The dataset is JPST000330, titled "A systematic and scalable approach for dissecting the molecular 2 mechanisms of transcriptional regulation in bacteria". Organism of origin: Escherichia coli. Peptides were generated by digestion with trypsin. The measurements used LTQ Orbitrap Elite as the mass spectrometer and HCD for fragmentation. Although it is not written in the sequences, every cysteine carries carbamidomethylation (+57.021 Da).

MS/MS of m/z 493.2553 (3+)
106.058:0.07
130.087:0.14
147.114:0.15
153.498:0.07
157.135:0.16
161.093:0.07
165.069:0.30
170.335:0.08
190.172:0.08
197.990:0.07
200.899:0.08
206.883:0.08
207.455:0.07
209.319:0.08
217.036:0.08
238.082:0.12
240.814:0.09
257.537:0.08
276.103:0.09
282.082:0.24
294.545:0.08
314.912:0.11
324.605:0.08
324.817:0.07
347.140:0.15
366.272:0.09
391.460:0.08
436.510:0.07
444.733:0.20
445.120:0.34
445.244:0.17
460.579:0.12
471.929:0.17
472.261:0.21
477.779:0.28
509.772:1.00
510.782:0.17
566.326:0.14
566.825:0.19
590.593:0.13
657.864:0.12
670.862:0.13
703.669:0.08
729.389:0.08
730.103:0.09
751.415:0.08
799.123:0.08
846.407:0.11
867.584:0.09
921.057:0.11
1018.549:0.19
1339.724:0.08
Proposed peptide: M[+15.9949]QAIPM[+15.9949]TLRGAEK
Chance of being right: 90%
Runners-up: none
PTMs: oxidation on M1 and oxidation on M6
Monoisotopic mass: 1476.7429 Da
Error: +0.8 ppm
Matched intensity: 37%
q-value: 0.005
From protein: Transcription elongation factor GreA (greA, P0A6W7)
Protein's organism: Escherichia coli
Observed mass: 1476.744 Da
Peak identities:
mz,ion
130.087,y1-17
147.114,y1
276.103,b2
347.140,b3
471.929,precursor-64(3+)
472.261,precursor-64(3+) isotope
477.779,y9-64(2+)
509.772,y9(2+)
566.326,y10(2+)
566.825,y10(2+) isotope
1018.549,y9